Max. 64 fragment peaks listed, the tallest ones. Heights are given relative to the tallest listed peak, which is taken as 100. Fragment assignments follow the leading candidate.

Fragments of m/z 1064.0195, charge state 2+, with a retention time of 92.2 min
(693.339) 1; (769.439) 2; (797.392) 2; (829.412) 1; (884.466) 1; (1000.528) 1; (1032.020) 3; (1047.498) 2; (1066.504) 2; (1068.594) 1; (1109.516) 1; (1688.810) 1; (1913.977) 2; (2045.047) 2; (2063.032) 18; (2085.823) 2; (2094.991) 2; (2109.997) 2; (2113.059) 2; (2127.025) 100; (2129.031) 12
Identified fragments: 797.392 = y6, 769.439 = b7, 884.466 = b8 +D, 1068.594 = b10 +AL, 1032.020 = p-CH4SO++, 2127.025 = p
Peptide: VELEAKVDALM(+15.99)DEINFM(+15.99)K (60%)

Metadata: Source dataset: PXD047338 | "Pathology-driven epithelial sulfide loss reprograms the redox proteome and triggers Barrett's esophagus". The material is from Homo sapiens. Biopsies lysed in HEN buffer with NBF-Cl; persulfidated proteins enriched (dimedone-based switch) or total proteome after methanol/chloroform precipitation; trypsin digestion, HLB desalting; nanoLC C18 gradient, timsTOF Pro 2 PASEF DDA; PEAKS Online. The sample: material: esophageal biopsy. The enzyme used for digestion was trypsin. For these measurements the instrument was timsTOF Pro 2.